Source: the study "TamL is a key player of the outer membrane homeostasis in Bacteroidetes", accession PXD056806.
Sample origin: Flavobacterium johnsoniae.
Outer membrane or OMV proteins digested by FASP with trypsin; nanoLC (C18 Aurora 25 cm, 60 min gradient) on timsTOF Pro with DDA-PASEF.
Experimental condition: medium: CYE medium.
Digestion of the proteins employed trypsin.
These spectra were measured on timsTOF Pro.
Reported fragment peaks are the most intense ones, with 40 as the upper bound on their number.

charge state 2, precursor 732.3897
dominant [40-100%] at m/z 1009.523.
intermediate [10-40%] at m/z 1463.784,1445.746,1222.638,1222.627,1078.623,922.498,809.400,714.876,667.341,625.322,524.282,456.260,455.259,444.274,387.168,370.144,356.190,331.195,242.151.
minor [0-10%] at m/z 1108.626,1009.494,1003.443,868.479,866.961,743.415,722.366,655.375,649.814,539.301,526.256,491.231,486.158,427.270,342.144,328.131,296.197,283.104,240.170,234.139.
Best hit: IQNVSLSYDLPSK
Assignment confidence: very high, 99%
Elemental formula: C65H106N16O22; Monoisotopic mass: 1462.7668 Da; Bond coverage: 9 of 12; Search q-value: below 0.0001; Observed mass: 1462.765 Da
Ions assigned:
y2	234.139
y3	331.195
y4	444.274
y6	722.366
y7	809.400
y8	922.498
y9	1009.523
y11	1222.627
b2	242.151
b3	356.190
b4	455.259
b6	655.375
y12-NH3++	667.341
b5-H2O	524.282